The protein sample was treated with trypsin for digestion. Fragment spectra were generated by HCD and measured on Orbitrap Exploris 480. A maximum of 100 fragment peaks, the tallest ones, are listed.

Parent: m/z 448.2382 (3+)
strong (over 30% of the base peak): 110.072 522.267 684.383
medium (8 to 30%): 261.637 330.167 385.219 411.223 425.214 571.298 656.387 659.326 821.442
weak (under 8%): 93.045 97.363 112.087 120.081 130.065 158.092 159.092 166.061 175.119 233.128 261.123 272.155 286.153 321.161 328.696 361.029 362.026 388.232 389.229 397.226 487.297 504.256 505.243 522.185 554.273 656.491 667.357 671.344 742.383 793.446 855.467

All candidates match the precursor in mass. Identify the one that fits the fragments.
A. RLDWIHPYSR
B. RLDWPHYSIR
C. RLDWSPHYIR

A
Matched ions (b and y): 12 for A, 4 for B and 4 for C.

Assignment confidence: almost certain, 99%
Labelled peaks:
110.07 → Imm-H
112.09 → Imm-R-NH3
158.09 → y1-NH3
159.09 → Imm-W
175.12 → y1
233.13 → PY-CO internal
261.12 → PY internal
261.64 → y4 2+
286.15 → b4 2+
321.16 → y5-H2O 2+
330.17 → y5 2+
385.22 → b3
411.22 → b6 2+
425.21 → y3
504.26 → y4-H2O
505.24 → y4-NH3
522.27 → y4
554.27 → b4-NH3
571.30 → b4
656.39 → a5
659.33 → y5
667.36 → b5-NH3
684.38 → b5
793.45 → a6
821.44 → b6